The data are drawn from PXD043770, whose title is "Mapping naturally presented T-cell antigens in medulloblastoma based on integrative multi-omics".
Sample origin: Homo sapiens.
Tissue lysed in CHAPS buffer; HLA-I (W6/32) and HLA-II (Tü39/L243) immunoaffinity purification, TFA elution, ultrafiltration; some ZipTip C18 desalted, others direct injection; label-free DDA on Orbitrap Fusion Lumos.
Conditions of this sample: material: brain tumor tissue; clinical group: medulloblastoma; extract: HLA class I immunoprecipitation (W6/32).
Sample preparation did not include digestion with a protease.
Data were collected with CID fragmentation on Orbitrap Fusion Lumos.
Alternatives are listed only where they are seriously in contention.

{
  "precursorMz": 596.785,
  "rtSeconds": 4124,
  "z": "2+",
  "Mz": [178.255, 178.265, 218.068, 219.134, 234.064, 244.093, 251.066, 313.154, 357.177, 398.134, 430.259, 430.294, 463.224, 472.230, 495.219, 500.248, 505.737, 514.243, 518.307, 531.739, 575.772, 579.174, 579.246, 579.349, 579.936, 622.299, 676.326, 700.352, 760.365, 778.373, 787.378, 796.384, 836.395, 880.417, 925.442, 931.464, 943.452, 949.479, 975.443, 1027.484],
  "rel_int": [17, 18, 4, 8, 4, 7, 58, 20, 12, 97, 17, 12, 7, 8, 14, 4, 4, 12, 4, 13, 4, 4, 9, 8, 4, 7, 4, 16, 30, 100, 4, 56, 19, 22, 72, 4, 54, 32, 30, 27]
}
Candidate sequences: {"NEIDVHTAFF": "99%"}
PTMs: none
Molecular formula: C55H77N13O17
Calculated mass: 1191.5560 Da
Matched intensity: 20%
Organism: Homo sapiens
Residues the ladder does not order: N1-E2, D4-V5, H6-A8
Peak assignments: [(244.093, "b2"), (313.154, "y2"), (357.177, "b3"), (505.737, "b9-NH3 2+"), (514.243, "b9 2+"), (622.299, "y5"), (836.395, "y7"), (880.417, "b8"), (931.464, "y8-H2O"), (949.479, "y8"), (1027.484, "b9")]